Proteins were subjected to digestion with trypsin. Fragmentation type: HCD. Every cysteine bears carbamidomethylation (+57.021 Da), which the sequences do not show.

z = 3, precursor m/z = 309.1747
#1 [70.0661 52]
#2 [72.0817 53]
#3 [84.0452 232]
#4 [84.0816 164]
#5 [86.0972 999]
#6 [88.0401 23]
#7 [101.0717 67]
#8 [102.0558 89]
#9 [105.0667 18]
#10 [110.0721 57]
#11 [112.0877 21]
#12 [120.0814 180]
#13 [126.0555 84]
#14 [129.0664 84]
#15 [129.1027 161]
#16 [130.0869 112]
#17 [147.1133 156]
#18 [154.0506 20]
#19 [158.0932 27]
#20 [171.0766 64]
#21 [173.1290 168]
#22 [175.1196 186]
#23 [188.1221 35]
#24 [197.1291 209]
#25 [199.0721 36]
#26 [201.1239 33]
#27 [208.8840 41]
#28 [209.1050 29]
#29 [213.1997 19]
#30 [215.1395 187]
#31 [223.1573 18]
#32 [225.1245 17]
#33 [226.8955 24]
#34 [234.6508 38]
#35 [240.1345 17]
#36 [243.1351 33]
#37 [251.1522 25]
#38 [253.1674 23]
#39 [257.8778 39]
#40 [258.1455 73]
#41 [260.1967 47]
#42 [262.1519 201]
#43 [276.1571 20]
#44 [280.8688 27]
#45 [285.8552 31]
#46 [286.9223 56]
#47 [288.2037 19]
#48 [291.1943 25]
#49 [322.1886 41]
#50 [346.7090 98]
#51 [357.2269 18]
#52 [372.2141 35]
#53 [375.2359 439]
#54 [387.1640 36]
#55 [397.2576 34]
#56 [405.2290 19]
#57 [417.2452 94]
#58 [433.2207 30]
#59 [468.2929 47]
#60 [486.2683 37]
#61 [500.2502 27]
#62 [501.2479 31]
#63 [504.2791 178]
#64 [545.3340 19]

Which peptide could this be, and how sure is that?
ESQLAHIK [near certain]

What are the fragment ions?
84.0452 [imm E-H2O], 84.0816 [imm K-NH3], 86.0972 [imm L/I], 101.0717 [imm Q], 102.0558 [a1], 110.0721 [imm H], 129.1027 [y1-H2O], 130.0869 [y1-NH3], 147.1133 [y1], 199.0721 [b2-H2O], 234.6508 [y4++], 260.1967 [y2], 291.1943 [y5++], 322.1886 [internal LAH], 346.7090 [y6-NH3++], 397.2576 [y3], 468.2929 [y4]

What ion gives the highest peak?
m/z 86.0972 is labelled imm L/I, which refers to the immonium ion of leucine or isoleucine.

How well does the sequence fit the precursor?
Expected m/z 309.1749; deviation -0.7 ppm.

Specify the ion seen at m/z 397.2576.
m/z 397.2576 is y3: the last 3 residues (HIK), charge 1+.